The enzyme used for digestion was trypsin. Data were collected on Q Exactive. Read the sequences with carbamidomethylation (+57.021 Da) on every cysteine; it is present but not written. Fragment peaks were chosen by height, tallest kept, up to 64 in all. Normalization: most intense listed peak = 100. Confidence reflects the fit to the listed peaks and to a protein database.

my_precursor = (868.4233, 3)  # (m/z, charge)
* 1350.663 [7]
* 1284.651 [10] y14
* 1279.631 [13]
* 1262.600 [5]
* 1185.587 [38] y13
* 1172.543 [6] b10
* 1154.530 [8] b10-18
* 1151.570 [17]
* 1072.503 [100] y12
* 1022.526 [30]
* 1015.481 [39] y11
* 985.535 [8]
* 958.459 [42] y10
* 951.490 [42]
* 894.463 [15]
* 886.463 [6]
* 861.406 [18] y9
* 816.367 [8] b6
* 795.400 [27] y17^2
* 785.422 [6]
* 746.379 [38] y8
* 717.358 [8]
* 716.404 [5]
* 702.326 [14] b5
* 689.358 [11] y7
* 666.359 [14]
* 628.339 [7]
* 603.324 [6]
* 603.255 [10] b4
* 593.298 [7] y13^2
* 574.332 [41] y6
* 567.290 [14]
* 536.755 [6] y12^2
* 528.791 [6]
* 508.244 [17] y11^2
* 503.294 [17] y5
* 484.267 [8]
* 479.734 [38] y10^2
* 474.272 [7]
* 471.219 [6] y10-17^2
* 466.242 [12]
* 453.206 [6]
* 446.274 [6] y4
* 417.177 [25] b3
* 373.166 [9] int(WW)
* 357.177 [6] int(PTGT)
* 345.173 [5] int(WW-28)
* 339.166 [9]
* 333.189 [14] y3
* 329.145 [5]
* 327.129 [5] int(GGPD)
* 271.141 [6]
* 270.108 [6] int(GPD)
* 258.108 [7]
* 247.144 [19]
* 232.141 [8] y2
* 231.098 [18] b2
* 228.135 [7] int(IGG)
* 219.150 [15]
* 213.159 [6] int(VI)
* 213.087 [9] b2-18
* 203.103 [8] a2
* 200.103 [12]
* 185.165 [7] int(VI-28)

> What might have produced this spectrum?
TEWWVNPTGTFVIGGPDGDAGLTGR (99%)
Probable second peptide in the scan: FVINPDVTVAQAAQEAGVEVTGYAR [z=3] - 247.144 -> b2 | 466.242 -> y4 | 474.272 -> b4 | 567.290 -> y5 | 666.359 -> y6 | 785.422 -> b7 | 886.463 -> b8 | 894.463 -> y8 | 951.490 -> y9 | 985.535 -> b9 | 1022.526 -> y10 | 1151.570 -> y11 | 1279.631 -> y12 | 1350.663 -> y13